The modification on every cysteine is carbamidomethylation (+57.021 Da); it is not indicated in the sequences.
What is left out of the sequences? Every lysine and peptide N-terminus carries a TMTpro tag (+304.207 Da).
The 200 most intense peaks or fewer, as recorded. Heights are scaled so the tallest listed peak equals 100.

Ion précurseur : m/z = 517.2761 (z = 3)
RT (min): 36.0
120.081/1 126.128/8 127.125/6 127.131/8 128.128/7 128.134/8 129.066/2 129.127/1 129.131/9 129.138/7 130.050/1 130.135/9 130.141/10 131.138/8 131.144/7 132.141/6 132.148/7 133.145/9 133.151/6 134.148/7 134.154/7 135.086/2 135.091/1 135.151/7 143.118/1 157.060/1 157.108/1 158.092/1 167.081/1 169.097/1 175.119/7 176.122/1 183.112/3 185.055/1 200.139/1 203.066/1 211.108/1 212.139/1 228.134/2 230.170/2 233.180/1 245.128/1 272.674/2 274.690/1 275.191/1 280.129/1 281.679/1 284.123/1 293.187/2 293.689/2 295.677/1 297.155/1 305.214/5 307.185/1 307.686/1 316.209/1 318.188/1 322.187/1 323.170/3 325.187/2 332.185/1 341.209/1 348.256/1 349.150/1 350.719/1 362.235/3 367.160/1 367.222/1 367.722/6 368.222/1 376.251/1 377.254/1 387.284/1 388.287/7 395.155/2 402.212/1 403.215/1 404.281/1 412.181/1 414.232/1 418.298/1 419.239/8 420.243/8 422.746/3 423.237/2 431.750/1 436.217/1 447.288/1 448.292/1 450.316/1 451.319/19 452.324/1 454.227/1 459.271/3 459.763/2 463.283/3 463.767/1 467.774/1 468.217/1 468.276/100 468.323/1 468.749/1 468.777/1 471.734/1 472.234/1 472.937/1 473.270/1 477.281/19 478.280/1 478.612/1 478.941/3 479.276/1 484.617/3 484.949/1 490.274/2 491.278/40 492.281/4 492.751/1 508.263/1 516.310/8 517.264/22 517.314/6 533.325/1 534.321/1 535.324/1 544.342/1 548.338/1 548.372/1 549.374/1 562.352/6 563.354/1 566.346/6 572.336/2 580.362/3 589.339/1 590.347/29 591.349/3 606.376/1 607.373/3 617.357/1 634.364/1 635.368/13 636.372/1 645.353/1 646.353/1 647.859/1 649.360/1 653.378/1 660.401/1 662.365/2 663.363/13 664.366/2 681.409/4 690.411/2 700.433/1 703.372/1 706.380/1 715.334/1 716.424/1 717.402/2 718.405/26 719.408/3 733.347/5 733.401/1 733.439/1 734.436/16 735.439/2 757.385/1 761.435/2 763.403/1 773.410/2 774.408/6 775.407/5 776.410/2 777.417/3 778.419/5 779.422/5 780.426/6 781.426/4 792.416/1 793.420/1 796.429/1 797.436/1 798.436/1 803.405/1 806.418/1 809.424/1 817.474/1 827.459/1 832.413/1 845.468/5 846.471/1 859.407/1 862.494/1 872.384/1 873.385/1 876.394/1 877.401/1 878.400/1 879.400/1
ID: GEVQVS(ph)DK
Confidence in the match: high, 99%
Alternative assignments: none close
Molecular formula: C51[13C]14H111N12[15N]4O24P | Calculated monoisotopic mass: 1548.8046 Da | Precursor mass error: +1.2 ppm | Bonds covered: 7 of 7 | Organism: Homo sapiens
Marked peaks:
* 451.319 = y(1)
* 566.346 = y(2)
* 733.347 = y(3)
* 832.413 = y(4)
* 362.235 = b(1)
* 491.278 = b(2)
* 590.347 = b(3)
* 718.405 = b(4)
* 817.474 = b(5)
* 548.338 = y(2)-H2O
* 635.368 = y(3)-H3PO4
* 715.334 = y(3)-H2O
* 318.188 = y(3)-H3PO4++
* 734.436 = y(4)-H3PO4
* 367.722 = y(4)-H3PO4++
* 862.494 = y(5)-H3PO4
* 431.750 = y(5)-H3PO4++
* 471.734 = y(5)-H2O++
* 572.336 = b(3)-H2O
* 463.283 = a(2)
* 562.352 = a(3)
* 690.411 = a(4)
* 484.617 = parent-H3PO4+++
* 775.407 = parent++
* 200.139 = VQ-CO internal
* 228.134 = VQ internal
* 305.214 = intact tag
* 126.128 = reporter ion
* 127.125 = reporter ion
* 127.131 = reporter ion
* 128.128 = reporter ion
* 128.134 = reporter ion
* 129.127 = reporter ion
* 129.131 = reporter ion
* 129.138 = reporter ion
* 130.135 = reporter ion
* 130.141 = reporter ion
* 131.138 = reporter ion
* 131.144 = reporter ion
* 132.141 = reporter ion
* 132.148 = reporter ion
* 133.145 = reporter ion
* 133.151 = reporter ion
* 134.148 = reporter ion
* 134.154 = reporter ion
* 135.151 = reporter ion
* 368.222 = y(4)-H3PO4++ 13C
* 452.324 = y(1) 13C
* 472.234 = y(5)-H2O++ 13C
* 484.949 = parent-H3PO4+++ 13C
* 492.281 = b(2) 13C
* 563.354 = a(3) 13C
* 591.349 = b(3) 13C
* 636.372 = y(3)-H3PO4 13C
* 719.408 = b(4) 13C
* 735.439 = y(4)-H3PO4 13C

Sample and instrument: The sample is from Homo sapiens. The study builds a human iPSC-derived sensory neuron model of paclitaxel-induced axon degeneration and screens kinase inhibitors for neuroprotection, identifying STE20 kinases (MAP4K4, MINK1, TNIK) as targets. This dataset holds the 24 high-pH reversed-phase fractions of one TMTpro 18plex phosphoproteome multiplex, in which the compared conditions are mixed within each run. Sample details: run type: fraction series; extract: Fe-NTA phosphopeptide enrichment; fraction: 23. Proteolysis was carried out with trypsin. Recorded with HCD fragmentation (instrument: Orbitrap Ascend).